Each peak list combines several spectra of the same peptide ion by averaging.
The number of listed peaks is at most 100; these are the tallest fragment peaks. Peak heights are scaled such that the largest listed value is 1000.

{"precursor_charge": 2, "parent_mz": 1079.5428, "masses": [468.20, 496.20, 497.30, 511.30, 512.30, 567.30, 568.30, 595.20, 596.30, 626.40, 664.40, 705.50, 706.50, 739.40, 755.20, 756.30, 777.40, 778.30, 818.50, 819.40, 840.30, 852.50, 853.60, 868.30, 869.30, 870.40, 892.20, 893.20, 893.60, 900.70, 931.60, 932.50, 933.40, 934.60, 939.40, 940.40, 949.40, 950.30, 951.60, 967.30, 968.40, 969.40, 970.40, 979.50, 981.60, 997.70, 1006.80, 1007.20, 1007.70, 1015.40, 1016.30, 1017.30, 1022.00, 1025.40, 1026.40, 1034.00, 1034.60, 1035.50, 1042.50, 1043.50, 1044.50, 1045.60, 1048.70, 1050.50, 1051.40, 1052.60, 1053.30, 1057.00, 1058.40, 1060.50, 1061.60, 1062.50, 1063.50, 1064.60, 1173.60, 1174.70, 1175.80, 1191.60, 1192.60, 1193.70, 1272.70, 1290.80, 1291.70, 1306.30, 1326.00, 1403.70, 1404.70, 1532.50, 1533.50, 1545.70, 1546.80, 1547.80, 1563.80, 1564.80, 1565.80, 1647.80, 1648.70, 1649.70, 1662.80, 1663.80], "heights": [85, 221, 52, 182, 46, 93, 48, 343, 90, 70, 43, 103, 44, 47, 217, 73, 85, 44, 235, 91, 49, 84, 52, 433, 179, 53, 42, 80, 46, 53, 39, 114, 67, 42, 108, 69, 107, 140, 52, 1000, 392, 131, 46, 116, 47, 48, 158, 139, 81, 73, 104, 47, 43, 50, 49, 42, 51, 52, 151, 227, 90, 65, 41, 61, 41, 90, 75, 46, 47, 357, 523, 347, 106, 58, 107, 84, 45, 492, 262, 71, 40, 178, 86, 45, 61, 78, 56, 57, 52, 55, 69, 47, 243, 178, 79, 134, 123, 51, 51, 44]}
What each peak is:
- a4, 468.20
- b4, 496.20
- b4 iso1, 497.30
- y4, 511.30
- y4 iso1, 512.30
- a5, 567.30
- b5, 595.20
- b5 iso1, 596.30
- y5, 626.40
- y6, 739.40
- b6, 755.20
- b6 iso1, 756.30
- a7, 840.30
- y7, 852.50
- y7 iso1, 853.60
- b7, 868.30
- b7 iso1, 869.30
- a8, 939.40
- b8-H2O, 949.40
- b8-NH3, 950.30
- b8, 967.30
- b8 iso1, 968.40
- y8, 981.60
- y9-H2O, 1060.50
- y10-H2O, 1173.60
- y10-H2O iso1, 1174.70
- y10, 1191.60
- y10 iso1, 1192.60
- y11-H2O, 1272.70
- y11, 1290.80
- y11 iso1, 1291.70
- y12, 1403.70
- y12 iso1, 1404.70
- y13-NH3, 1546.80
- y13-NH3 iso1, 1547.80
- y13, 1563.80
- y13 iso1, 1564.80
- b14, 1647.80
- b14 iso1, 1648.70
- y14, 1662.80
- y14 iso1, 1663.80
Proposed sequence: C[Pyro-carbamidomethyl]SQHVC[Carbamidomethyl]LVLPELIDHINK (confidence 0.99)
Modifications: cyclised carbamidomethylation on C1 and carbamidomethylation on C6; Intensity explained: 57%; Bond coverage: 10 of 17

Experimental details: Biological source: Rattus norvegicus. The data were collected using CID fragmentation. Fragments were measured at unit resolution, so match them within 0.5 m/z.